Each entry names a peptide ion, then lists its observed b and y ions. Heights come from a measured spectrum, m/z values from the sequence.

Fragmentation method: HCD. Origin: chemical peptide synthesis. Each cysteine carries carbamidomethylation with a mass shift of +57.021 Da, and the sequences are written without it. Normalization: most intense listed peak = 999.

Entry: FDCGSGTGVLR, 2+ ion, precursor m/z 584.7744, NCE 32
175.119  150 [y1]
263.103  250 [b2]
288.203  130 [y2]
387.271  30 [y3]
423.133  120 [b3]
444.293  220 [y4]
453.727  210 [y9^2]
480.155  10 [b4]
511.240  10 [y10^2]
545.341  140 [y5]
567.187  10 [b5]
602.362  480 [y6]
689.394  460 [y7]
746.416  999 [y8]
906.446  599 [y9]
1021.473  290 [y10]

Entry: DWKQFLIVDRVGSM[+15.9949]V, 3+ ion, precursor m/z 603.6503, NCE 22
118.086  170 [y1]
265.122  130 [y2]
302.114  70 [b2]
352.154  150 [y3]
353.171  40 [b5^2]
390.189  20 [y7^2]
409.175  120 [y4]
409.713  500 [b6^2]
430.208  20 [b3]
439.724  430 [y8^2]
466.255  430 [b7^2]
496.266  200 [y9^2]
508.244  120 [y5]
515.790  180 [b8^2]
552.808  10 [y10^2]
558.267  20 [b4]
573.303  40 [b9^2]
651.354  280 [b10^2]
664.345  90 [y6]
700.888  390 [b11^2]
705.336  270 [b5]
729.399  330 [b12^2]
754.419  110 [y13^2]
772.915  300 [b13^2]
779.372  699 [y7]
818.420  809 [b6]
846.432  799 [b14^2]
878.440  999 [y8]
931.504  360 [b7]
991.524  310 [y9]
1030.572  20 [b8]

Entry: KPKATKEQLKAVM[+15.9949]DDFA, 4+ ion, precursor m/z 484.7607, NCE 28
226.155  40 [b2]
237.123  40 [y2]
392.240  20 [b7^2]
456.269  20 [b8^2]
490.622  30 [b13^3]
512.811  30 [b9^2]
528.964  160 [b14^3]
567.306  999 [b15^3]
576.859  10 [b10^2]
612.377  10 [b11^2]
616.329  130 [b16^3]
661.911  30 [b12^2]
735.429  40 [b13^2]
792.943  40 [b14^2]
850.456  140 [b15^2]

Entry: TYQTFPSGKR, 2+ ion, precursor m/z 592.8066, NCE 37
175.119  275 [y1]
265.118  175 [b2]
272.664  137 [y5^2]
303.214  25 [y2]
346.198  37 [y6^2]
360.235  37 [y3]
393.177  87 [b3]
447.267  100 [y4]
494.225  37 [b4]
544.320  999 [y5]
691.389  462 [y6]
792.436  787 [y7]
920.495  500 [y8]

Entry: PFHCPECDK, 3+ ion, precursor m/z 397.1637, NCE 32
147.113  340 [y1]
191.597  220 [b3^2]
245.128  20 [b2]
262.140  290 [y2]
271.613  110 [b4^2]
320.139  20 [b5^2]
324.637  280 [y5^2]
382.187  729 [b3]
384.660  110 [b6^2]
404.652  40 [y6^2]
422.170  819 [y3]
464.676  10 [b7^2]
542.218  200 [b4]
546.716  80 [y8^2]
551.213  390 [y4]
648.266  999 [y5]
768.313  50 [b6]
808.296  440 [y6]

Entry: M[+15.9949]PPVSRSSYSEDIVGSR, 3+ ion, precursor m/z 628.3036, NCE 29
175.119  30 [y1]
245.095  40 [b2]
319.172  80 [y3]
418.241  140 [y4]
429.711  10 [b8^2]
511.242  10 [b9^2]
531.325  80 [y5]
554.758  60 [b10^2]
646.352  100 [y6]
676.793  50 [b12^2]
721.847  80 [y13^2]
733.335  10 [b13^2]
771.382  90 [b7]
775.394  60 [y7]
811.380  50 [b15^2]
819.908  999 [y15^2]
858.414  10 [b8]
862.427  60 [y8]
868.434  220 [y16^2]
1021.477  10 [b9]
1025.490  20 [y9]
1108.509  40 [b10]
1352.579  10 [b12]

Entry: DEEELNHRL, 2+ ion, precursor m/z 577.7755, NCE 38
245.077  989 [b2]
270.156  40 [y4^2]
288.203  250 [y2]
326.698  60 [y5^2]
374.119  300 [b3]
391.219  40 [y6^2]
425.262  430 [y3]
455.741  60 [y7^2]
503.162  110 [b4]
512.228  20 [b8^2]
520.262  30 [y8^2]
539.305  999 [y4]
652.389  809 [y5]
781.432  709 [y6]
910.474  669 [y7]

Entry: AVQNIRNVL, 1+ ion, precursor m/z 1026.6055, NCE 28
299.171  185 [b3]
413.214  456 [b4]
526.298  345 [b5]
614.398  173 [y5]
682.399  999 [b6]
796.442  518 [b7]
895.511  654 [b8]

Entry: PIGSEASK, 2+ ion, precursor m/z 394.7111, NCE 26
147.113  60 [y1]
211.144  160 [b2]
234.145  60 [y2]
268.166  20 [b3]
305.182  60 [y3]
434.225  20 [y4]
484.240  10 [b5]
521.257  30 [y5]
555.277  20 [b6]
578.278  999 [y6]
642.309  10 [b7]
691.362  420 [y7]

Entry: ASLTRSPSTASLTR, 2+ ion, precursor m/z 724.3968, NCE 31
159.076  90 [b2]
175.119  769 [y1]
276.167  90 [y2]
373.208  120 [b4]
451.241  90 [b9^2]
486.759  110 [b10^2]
529.309  340 [b5]
616.341  220 [b6]
637.341  130 [b13^2]
832.452  999 [y8]
901.474  140 [b9]
919.484  909 [y9]
972.511  170 [b10]
1059.543  320 [b11]
1172.627  310 [b12]
1273.675  330 [b13]

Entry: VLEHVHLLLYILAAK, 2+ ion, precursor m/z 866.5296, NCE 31
147.113  220 [y1]
213.160  80 [b2]
218.150  300 [y2]
289.187  370 [y3]
342.202  10 [b3]
402.271  320 [y4]
414.740  80 [b7^2]
471.282  250 [b8^2]
479.261  509 [b4]
515.355  130 [y5]
527.824  759 [b9^2]
577.868  50 [y10^2]
578.330  410 [b5]
609.356  999 [b10^2]
627.403  20 [y11^2]
665.898  410 [b11^2]
678.419  140 [y6]
695.932  250 [y12^2]
715.389  230 [b6]
722.440  150 [b12^2]
757.958  80 [b13^2]
760.453  150 [y13^2]
791.503  110 [y7]
793.477  30 [b14^2]
816.995  100 [y14^2]
828.473  280 [b7]
904.587  210 [y8]
941.557  320 [b8]
1017.671  190 [y9]
1054.641  410 [b9]
1154.730  629 [y10]
1217.704  420 [b10]
1253.798  180 [y11]
1330.788  240 [b11]
1390.857  40 [y12]
1443.872  100 [b12]
1514.909  70 [b13]
1519.900  30 [y13]
1585.946  20 [b14]

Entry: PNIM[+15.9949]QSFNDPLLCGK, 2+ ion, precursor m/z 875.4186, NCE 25
147.113  40 [y1]
204.134  260 [y2]
212.103  450 [b2]
325.187  300 [b3]
364.165  699 [y3]
472.222  290 [b4]
477.249  270 [y4]
590.333  20 [y5]
600.281  190 [b5]
687.386  999 [y6]
713.329  50 [y12^2]
769.871  80 [y13^2]
802.413  140 [y7]
826.892  30 [y14^2]
834.381  70 [b7]
916.456  180 [y8]
948.424  70 [b8]
1063.451  490 [b9]
1150.556  270 [y10]
1273.588  60 [b11]
1278.615  190 [y11]
1386.672  70 [b12]
1425.650  150 [y12]
1538.734  60 [y13]
1546.703  30 [b13]

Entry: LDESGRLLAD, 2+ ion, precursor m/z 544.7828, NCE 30
134.045  789 [y1]
205.082  450 [y2]
229.118  919 [b2]
644.373  320 [y6]
731.405  739 [y7]
771.400  260 [b7]
860.447  999 [y8]
884.484  470 [b8]
955.521  150 [b9]
975.474  829 [y9]

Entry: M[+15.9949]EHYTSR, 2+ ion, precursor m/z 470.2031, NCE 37
175.119  480 [y1]
262.151  100 [y2]
332.164  569 [y5^2]
363.199  410 [y3]
396.685  20 [y6^2]
414.144  70 [b3]
526.262  999 [y4]
663.321  549 [y5]
792.363  110 [y6]